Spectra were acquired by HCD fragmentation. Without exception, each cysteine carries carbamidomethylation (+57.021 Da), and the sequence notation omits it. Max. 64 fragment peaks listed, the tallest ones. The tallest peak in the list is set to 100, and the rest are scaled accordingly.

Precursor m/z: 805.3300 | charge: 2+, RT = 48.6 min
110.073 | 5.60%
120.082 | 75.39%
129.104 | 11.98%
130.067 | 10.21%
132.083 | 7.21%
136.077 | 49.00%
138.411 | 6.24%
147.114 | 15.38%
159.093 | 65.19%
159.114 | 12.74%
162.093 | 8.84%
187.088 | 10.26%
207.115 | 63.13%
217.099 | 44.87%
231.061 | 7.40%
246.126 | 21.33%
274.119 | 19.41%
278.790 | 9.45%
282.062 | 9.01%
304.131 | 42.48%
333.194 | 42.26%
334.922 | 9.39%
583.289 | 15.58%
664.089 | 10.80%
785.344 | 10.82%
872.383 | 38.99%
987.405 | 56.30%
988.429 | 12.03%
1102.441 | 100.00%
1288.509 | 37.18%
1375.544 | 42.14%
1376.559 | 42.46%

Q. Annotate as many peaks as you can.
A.
* 147.114 = y1+ +K
* 333.194 = y2+ +W
* 583.289 = y4+ +SY
* 785.344 = y6+ +SD
* 872.383 = y7+ +S
* 987.405 = y8+ +D
* 1102.441 = y9+ +D
* 1288.509 = y10+ +W
* 1375.544 = y11+ +S
* 129.104 = y1-H2O+
* 217.099 = b2-H2O+
* 304.131 = b3-H2O+
* 207.115 = a2+
* 231.061 = DD internal
* 246.126 = SW-CO internal
* 274.119 = SW internal
* 120.082 = imm F
* 136.077 = imm Y
* 159.093 = imm W
* 1376.559 = y11+ 13C

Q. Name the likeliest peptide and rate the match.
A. FSSWDDSSDSYWK
Reliability: almost certain, 99%

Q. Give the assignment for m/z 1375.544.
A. At m/z 1375.544: y11+, corresponding to the last 11 residues (SWDDSSDSYWK), charge 1+.

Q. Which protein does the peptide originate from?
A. ADP-ribosylation factor GTPase-activating protein 3 (ARFGAP3, Q9NP61), residues 368 to 380.

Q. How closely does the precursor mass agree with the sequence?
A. The calculated m/z comes out at 805.3257, for an error of +5.3 ppm.